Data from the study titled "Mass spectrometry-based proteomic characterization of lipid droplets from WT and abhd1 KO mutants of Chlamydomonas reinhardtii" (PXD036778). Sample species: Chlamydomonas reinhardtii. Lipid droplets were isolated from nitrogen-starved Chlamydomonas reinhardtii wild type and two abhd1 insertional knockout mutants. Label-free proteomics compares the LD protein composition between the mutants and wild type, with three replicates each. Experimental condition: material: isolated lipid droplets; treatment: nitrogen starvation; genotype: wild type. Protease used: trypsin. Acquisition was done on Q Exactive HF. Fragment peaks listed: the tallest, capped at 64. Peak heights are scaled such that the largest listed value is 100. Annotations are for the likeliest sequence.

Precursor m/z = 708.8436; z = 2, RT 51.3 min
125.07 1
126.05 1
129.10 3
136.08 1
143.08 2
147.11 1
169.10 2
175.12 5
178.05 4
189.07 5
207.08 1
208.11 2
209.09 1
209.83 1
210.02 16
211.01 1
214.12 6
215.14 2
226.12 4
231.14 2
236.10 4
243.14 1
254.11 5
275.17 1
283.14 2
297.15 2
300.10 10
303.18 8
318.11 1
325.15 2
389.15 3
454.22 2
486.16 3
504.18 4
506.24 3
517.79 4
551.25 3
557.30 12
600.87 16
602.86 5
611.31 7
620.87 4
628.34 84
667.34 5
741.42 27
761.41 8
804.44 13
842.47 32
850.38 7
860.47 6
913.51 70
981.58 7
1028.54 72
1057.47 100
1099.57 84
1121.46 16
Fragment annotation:
m/z 175.12: y(1)
m/z 303.18: y(2)
m/z 628.34: y(5)
m/z 741.42: y(6)
m/z 842.47: y(7)
m/z 913.51: y(8)
m/z 1028.54: y(9)
m/z 1099.57: y(10)
m/z 318.11: b(2)
m/z 389.15: b(3)
m/z 504.18: b(4)
m/z 611.31: y(5)-NH3
m/z 254.11: b(2)-CH4SO
m/z 300.10: b(2)-H2O
m/z 325.15: b(3)-CH4SO
m/z 486.16: b(4)-H2O
m/z 215.14: internal TL
Assignment: (+42.01)-M(+15.99)QADATLPVEQR, medium